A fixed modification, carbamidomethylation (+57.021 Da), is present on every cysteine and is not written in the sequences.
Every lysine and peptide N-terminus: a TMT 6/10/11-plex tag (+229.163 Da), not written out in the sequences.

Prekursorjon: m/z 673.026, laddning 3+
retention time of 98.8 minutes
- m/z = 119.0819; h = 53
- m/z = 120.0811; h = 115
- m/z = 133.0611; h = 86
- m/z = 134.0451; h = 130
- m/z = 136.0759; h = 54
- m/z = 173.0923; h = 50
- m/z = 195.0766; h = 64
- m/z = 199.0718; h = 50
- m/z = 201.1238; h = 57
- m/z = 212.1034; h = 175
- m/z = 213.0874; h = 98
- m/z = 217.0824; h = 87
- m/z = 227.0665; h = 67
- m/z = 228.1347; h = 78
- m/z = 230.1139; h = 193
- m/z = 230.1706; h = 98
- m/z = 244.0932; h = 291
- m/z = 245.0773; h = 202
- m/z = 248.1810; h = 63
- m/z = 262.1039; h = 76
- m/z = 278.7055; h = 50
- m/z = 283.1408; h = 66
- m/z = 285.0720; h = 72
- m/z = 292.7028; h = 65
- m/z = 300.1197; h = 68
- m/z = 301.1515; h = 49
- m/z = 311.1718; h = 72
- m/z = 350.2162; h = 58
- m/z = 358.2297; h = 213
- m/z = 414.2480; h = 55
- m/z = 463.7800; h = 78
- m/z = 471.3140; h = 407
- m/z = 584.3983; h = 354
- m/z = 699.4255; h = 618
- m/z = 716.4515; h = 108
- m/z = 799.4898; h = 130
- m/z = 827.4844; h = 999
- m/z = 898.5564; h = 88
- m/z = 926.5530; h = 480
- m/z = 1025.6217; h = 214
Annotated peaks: y1 at 134.0451, int TA at 173.0923, int SE-H2O at 199.0718, int LS at 201.1238, int QT-H2O at 212.1034, int SE at 217.0824, int QV at 228.1347, int QT at 230.1139, whole tag at 230.1706, y2-H2O at 244.0932, y2-NH3 at 245.0773, y2 at 262.1039, int QTA-H2O at 283.1408, int QTA at 301.1515, b1 at 358.2297, b2 at 471.3140, b3 at 584.3983, b4 at 699.4255, a5 at 799.4898, b5 at 827.4844, a6 at 898.5564, b6 at 926.5530, b7 at 1025.6217
Suggested sequence: QLIDQVVQTALSETQD, 99%
Theoretical neutral mass: 2016.0578 Da | Matched intensity: 81% | Protein: Clathrin heavy chain (Chc, P29742) | Organism: Drosophila melanogaster | Cleavage: one end was not made by the enzyme | Residues whose order the peaks leave open: Q8-T14

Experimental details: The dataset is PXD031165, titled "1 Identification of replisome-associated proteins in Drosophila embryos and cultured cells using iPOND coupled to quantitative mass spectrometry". Species: Drosophila melanogaster. Recorded for this sample: extract: iPOND streptavidin pull-down of EdU-labelled nascent chromatin; multiplexed conditions: EdU pulse and thymidine chase replicates. The protease here was trypsin. Note that fragmentation was by HCD.